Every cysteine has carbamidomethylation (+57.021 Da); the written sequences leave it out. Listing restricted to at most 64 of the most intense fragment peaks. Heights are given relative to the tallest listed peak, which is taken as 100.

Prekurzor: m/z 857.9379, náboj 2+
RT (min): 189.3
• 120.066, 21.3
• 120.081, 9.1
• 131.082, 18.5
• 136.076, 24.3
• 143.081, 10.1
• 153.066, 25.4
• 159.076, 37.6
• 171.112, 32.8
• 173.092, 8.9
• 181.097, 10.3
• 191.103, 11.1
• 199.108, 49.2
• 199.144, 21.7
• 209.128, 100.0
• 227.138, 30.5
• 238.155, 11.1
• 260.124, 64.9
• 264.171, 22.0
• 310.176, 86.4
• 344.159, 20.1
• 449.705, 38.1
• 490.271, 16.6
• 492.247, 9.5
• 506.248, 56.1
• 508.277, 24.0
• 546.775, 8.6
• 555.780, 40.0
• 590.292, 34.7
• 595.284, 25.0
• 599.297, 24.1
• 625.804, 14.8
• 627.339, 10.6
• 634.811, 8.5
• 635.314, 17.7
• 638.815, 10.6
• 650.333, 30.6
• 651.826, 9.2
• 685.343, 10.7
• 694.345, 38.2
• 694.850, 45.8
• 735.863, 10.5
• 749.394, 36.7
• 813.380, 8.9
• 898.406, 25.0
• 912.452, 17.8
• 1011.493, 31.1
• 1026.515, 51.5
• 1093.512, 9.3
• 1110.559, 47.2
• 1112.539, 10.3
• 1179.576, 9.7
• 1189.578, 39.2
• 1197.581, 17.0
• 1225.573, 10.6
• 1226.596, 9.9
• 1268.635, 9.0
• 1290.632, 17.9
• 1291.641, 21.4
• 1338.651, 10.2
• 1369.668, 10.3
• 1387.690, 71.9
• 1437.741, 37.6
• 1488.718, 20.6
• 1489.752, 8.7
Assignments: 209.13 is b2-H2O; 310.18 is b3-H2O; 1387.69 is y13; 260.12 is y3-H2O; 1026.52 is y10; 199.11 is int. TP; 694.85 is y13²⁺ M+1; 1189.58 is y11; 694.35 is y13²⁺; 159.08 is int. SA; 1437.74 is b13; 171.11 is int. TP-CO; 227.14 is b2; 136.08 is imm(Y); 508.28 is b5-H2O; 199.14 is a2; 1291.64 is y12 M+1; 120.07 is y1; 1488.72 is y14; 131.08 is int. SA-CO; 1290.63 is y12; 1197.58 is a11; 191.10 is y2; 685.34 is y13-H2O²⁺; 1225.57 is b11; 627.34 is y6; 735.86 is y14-H2O²⁺; 1369.67 is y13-H2O; 181.10 is int. TP-H2O; 1338.65 is b12; 173.09 is y2-H2O
Interpretation: [Acetyl]-LATPTYGDLNHLVSAT, secure
Monoisotopic mass: 1713.8574 Da; Protein match: Tubulin beta-3 chain (TUBB3, Q13509); Observed mass: 1713.861 Da; Order taken from the database: L1-A2, G7-N10

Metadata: The analysed material came from Homo sapiens. Sample details: material: peripheral blood mononuclear cell nuclear extract; treatment: none (nuclear proteome); extract: nuclear extract, FASP digest; method: label-free, UPS2 spike-in. For these spectra the fragmentation method was HCD.